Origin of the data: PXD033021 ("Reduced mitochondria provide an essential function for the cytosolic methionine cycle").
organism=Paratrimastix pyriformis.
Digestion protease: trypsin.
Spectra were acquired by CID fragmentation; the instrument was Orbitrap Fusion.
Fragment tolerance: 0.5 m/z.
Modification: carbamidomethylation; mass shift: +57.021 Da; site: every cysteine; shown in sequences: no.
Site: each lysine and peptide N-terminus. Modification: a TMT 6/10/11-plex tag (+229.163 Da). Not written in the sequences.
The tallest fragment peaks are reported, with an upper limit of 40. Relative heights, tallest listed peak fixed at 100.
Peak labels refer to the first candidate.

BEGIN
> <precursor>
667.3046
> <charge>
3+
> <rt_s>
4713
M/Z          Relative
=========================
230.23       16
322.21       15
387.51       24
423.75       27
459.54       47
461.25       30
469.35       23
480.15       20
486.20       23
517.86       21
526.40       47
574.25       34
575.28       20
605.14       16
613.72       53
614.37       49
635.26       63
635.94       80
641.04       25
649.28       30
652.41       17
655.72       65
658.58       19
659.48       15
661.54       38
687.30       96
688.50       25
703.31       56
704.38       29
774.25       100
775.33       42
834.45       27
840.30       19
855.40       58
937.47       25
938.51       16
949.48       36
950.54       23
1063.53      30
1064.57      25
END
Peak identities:
- y6, 774.25
- b5, 687.30
- y5, 703.31
- b9 2+, 613.72
- y8 2+, 526.40
- y6 iso1, 775.33
- p-H2O 3+, 661.54
- b7, 949.48
- y4, 574.25
- b8, 1063.53
- b3, 461.25
- b10 2+, 649.28
- y5 iso1, 704.38
- b6, 834.45
- y7, 937.47
- b5 iso1, 688.50
- b8 iso1, 1064.57
- y7 2+, 469.35
- b7 iso1, 950.54
- b13 2+, 840.30
- y3 2+, 230.23
- y7 iso1, 938.51
- y2, 322.21
Plausible peptides:
1. SSGPEFDNYAEDHFR [99%]
Mods: only the fixed ones | Molecular formula: C85[13C]4H123N22[15N]O30 | Mass error: +0.4 ppm | Share of listed intensity explained: 59% | Backbone bonds with an ion: 10 of 14 | Organism: Paratrimastix pyriformis | Observed mass: 1998.892 Da